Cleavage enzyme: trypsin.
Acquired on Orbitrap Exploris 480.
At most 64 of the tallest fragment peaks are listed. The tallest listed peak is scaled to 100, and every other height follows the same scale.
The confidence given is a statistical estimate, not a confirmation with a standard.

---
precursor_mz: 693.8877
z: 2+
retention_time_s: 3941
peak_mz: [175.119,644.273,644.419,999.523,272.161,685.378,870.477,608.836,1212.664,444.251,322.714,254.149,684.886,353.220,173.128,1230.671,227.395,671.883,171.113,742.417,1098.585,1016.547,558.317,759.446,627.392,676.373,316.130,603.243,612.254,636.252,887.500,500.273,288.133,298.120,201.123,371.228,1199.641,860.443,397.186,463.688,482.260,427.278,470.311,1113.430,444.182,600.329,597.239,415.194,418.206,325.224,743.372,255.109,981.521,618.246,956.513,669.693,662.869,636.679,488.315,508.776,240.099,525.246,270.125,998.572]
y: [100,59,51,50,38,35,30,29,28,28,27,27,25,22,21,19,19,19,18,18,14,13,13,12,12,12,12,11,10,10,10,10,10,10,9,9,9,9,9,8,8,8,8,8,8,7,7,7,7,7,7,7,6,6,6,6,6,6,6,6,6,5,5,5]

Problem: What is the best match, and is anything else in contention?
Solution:
1. GLTVEQDTVLRR (firm, 99%)

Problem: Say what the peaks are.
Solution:
| m/z | ion |
|---|---|
| 175.119 | y1 |
| 644.419 | y5 |
| 759.446 | y6 |
| 887.500 | y7 |
| 444.251 | y7++ |
| 1016.547 | y8 |
| 508.776 | y8++ |
| 558.317 | y9++ |
| 608.836 | y10++ |
| 171.113 | b2 |
| 272.161 | b3 |
| 371.228 | b4 |
| 500.273 | b5 |
| 1212.664 | b11 |
| 427.278 | y3-NH3 |
| 627.392 | y5-NH3 |
| 742.417 | y6-NH3 |
| 870.477 | y7-NH3 |
| 999.523 | y8-NH3 |
| 1098.585 | y9-NH3 |
| 1199.641 | y10-NH3 |
| 600.329 | y10-NH3++ |
| 254.149 | b3-H2O |
| 353.220 | b4-H2O |
| 482.260 | b5-H2O |
| 684.886 | precursor-H2O++ |
| 685.378 | precursor-NH3++ |
| 173.128 | internal TV-CO |
| 201.123 | internal TV |
| 470.311 | internal TVLR |

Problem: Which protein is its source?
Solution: Large ribosomal subunit protein uL10 (rplJ, Q04JZ3), residues 33 to 44.